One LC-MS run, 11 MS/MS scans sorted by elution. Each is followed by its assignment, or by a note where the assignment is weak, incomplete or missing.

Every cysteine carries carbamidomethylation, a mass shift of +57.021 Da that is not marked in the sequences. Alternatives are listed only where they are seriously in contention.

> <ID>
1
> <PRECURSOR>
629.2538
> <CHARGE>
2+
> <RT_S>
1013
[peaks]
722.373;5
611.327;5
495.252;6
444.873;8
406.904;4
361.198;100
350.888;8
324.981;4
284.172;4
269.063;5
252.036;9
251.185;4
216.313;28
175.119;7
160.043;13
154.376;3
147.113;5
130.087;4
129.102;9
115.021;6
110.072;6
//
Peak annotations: none
Sequence: no peptide assigned

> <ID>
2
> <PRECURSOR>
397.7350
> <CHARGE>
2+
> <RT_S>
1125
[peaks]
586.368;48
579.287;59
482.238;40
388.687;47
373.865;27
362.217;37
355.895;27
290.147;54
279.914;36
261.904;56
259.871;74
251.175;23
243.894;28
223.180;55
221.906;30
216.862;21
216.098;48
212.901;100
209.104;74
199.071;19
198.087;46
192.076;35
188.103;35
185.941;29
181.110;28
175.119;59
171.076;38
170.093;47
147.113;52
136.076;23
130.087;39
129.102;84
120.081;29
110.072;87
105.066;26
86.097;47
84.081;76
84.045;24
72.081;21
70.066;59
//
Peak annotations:
175.119: y1
586.368: y5
362.217: y6^2
209.104: b2
181.110: a2
72.081: Imm-V
84.045: Imm-Q-NH3
86.097: Imm-L/I
110.072: Imm-H
Sequence: AHAQLVR (low)

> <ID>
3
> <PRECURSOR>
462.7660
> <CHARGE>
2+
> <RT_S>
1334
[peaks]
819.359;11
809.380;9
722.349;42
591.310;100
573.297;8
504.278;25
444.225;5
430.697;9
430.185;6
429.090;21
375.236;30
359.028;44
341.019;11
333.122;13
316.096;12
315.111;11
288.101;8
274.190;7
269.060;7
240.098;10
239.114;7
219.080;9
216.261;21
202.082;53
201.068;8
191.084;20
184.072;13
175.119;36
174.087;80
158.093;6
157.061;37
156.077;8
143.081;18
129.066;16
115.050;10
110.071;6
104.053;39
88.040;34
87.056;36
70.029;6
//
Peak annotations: none
Sequence: not identified

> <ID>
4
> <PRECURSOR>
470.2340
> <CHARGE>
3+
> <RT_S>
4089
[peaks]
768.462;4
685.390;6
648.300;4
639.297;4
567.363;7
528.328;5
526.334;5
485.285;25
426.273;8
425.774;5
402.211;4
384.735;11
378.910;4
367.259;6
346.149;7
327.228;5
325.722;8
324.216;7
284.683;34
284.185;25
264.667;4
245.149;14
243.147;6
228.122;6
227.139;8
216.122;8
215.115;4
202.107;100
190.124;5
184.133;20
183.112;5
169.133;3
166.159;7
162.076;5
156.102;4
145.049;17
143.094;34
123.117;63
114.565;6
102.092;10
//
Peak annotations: none
Sequence: unassigned

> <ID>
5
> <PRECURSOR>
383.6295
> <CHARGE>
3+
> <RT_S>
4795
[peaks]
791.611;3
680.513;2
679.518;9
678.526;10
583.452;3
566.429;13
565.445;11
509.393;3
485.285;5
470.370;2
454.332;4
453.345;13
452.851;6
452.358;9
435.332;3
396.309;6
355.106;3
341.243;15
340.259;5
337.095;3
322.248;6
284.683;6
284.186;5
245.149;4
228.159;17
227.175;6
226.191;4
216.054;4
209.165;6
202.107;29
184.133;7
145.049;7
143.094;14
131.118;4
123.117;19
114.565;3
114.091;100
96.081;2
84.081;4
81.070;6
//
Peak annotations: none
Sequence: unknown

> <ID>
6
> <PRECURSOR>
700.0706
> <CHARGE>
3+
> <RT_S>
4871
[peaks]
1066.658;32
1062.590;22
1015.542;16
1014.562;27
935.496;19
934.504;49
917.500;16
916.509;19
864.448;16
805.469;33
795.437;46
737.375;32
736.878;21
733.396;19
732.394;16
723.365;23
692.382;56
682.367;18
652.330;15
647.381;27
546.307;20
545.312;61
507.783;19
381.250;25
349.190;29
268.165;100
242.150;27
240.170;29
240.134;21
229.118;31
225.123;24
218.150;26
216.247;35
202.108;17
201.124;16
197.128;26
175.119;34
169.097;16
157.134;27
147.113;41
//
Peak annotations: none
Sequence: unidentified

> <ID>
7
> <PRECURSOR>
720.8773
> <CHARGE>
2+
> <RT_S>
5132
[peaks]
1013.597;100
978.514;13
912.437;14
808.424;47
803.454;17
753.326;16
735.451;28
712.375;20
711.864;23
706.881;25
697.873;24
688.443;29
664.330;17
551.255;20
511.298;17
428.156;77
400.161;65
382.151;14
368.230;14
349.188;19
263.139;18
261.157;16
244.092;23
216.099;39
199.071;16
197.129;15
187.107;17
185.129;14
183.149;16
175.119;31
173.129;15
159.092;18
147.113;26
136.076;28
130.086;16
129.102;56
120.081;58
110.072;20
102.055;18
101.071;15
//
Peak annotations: none
Sequence: none found

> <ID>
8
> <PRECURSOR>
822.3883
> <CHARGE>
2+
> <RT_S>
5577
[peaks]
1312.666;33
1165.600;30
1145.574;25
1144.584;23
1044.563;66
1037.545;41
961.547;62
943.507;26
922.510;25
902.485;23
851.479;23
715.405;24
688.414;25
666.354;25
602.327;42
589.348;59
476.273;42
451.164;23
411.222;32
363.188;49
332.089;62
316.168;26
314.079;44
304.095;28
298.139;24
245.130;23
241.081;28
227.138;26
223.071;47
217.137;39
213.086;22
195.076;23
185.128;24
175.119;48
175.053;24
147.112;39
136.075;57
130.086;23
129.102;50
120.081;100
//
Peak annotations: none
Sequence: no confident match

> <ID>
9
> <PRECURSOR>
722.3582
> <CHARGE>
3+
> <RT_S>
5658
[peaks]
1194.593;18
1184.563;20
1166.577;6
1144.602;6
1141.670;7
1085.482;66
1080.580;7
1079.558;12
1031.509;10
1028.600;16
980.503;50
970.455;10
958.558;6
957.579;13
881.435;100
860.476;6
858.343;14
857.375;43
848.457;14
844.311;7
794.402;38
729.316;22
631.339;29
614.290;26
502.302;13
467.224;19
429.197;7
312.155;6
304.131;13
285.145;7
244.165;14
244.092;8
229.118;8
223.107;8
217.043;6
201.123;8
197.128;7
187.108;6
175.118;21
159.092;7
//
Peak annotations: none
Sequence: unidentified

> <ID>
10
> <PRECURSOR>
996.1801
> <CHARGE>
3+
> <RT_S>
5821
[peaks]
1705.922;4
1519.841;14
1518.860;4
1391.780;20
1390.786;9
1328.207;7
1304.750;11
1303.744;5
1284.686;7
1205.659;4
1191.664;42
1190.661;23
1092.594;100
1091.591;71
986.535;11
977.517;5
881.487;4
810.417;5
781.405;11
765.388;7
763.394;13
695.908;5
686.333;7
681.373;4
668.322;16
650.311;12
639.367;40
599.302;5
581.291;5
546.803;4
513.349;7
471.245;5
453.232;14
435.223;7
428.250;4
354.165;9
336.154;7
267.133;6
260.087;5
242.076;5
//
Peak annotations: none
Sequence: no reliable match

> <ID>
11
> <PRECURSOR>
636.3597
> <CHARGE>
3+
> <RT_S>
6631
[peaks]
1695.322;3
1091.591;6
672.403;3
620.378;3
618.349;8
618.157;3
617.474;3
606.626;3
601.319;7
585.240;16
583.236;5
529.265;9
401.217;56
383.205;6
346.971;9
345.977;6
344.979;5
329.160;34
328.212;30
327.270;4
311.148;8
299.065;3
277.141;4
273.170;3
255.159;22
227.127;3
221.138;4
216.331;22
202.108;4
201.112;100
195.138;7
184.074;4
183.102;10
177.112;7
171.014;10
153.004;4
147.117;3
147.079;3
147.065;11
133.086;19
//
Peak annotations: none
Sequence: unassigned

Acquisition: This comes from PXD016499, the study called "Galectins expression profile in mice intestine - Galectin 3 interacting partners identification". The sample comes from Mus musculus. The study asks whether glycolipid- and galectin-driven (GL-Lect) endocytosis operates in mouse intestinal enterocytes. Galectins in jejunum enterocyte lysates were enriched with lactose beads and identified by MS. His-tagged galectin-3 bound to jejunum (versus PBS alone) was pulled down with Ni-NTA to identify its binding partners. Digestion protease: trypsin. Fragmentation was carried out by HCD.